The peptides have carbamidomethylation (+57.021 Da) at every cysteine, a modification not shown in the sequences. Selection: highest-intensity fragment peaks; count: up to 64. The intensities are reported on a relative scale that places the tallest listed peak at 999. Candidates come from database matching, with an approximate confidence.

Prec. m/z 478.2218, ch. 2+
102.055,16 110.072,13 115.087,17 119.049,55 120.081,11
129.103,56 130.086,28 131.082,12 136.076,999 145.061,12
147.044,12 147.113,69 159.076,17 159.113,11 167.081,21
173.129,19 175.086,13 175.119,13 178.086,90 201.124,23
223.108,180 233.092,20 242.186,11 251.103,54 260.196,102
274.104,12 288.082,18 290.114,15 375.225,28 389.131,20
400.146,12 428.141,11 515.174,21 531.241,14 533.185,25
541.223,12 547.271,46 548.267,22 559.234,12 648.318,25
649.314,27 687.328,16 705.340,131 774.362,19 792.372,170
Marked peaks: 129.103 y(1)-H2O+, 130.086 y(1)-NH3+, 131.082 internal-GT-CO, 136.076 imm Y, 145.061 internal-SG, 147.113 y(1)+, 159.076 internal-GT, 223.108 a(2)+, 233.092 b(2)-H2O+, 242.186 y(2)-H2O+, 251.103 b(2)+, 260.196 y(2)+, 274.104 internal-TGD, 288.082 internal-GDD, 290.114 b(3)-H2O+, 375.225 y(3)+, 389.131 internal-TGDD, 547.271 y(5)+, 648.318 y(6)+, 687.328 y(7)-H2O+, 705.340 y(7)+, 774.362 y(8)-H2O+, 792.372 y(8)+
ID: YSGTGDDLK - firm, 99%
Mods: none
Elemental formula: C40H62N10O17
Monoisotopic mass: 954.4294 Da
Error: -0.4 ppm
Intensity explained: 81%
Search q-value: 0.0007

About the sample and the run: The proteins were cleaved with trypsin. Spectra from Q Exactive HF, fragmentation method HCD.